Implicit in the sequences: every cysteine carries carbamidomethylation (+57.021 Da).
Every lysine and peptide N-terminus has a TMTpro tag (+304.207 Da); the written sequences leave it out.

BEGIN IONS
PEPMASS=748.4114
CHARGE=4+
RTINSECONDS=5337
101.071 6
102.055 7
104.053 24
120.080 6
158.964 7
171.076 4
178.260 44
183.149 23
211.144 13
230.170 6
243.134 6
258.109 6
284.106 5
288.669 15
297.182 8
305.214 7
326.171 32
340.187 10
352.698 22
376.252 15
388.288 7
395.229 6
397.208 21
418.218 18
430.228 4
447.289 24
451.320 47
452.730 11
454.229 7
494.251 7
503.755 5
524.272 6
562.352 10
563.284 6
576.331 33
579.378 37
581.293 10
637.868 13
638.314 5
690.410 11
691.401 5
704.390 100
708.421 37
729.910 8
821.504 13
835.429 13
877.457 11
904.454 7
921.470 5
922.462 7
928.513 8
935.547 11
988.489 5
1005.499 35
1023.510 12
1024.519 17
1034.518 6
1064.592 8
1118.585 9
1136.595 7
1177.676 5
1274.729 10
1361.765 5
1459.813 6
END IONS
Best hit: AAEQMSTLPIDAPSPLENLEQK
Estimated probability: 0.90
Elemental formula: C118[13C]14H218N28[15N]4O43S | Calculated mass: 2989.5927 Da | Taxon: Mus musculus | Residues whose order the peaks leave open: P9-A12
Fragment annotation:
b4: 704.390
y1: 451.320
y2: 579.378
y3: 708.421
b7-H2O: 1005.499
b3: 576.331
internal PID: 326.171
b2: 447.289
immonium M: 104.053
internal LP-CO: 183.149
internal PIDA: 397.208
b1: 376.252
b5: 835.429
y8++: 637.868
internal LP: 211.144
y4: 821.504
b7: 1023.510
y5: 935.547
y3-H2O: 690.410
y2-NH3: 562.352
internal PIDAPS: 581.293
internal PLE: 340.187
y8: 1274.729
b8-H2O: 1118.585
y10++: 729.910
y6: 1064.592
b8: 1136.595
cleaved tag: 305.214
b6-H2O: 904.454
immonium E: 102.055
internal PLEN: 454.229
b6: 922.462
internal PSPL: 395.229
internal LE: 243.134
internal EQ: 258.109
immonium Q: 101.071
internal PSPLE: 524.272
y3-NH3: 691.401
y7: 1177.676
y9: 1361.765
internal PSPLEN: 638.314

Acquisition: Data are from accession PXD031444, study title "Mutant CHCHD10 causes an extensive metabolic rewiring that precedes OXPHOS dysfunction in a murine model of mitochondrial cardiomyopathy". The analysed material came from Mus musculus. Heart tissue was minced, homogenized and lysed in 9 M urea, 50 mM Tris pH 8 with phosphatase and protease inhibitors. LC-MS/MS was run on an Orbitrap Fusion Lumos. The sample: material: heart. Digestion protease: trypsin. The mass spectrometer used was Orbitrap Fusion Lumos, with HCD as the fragmentation method.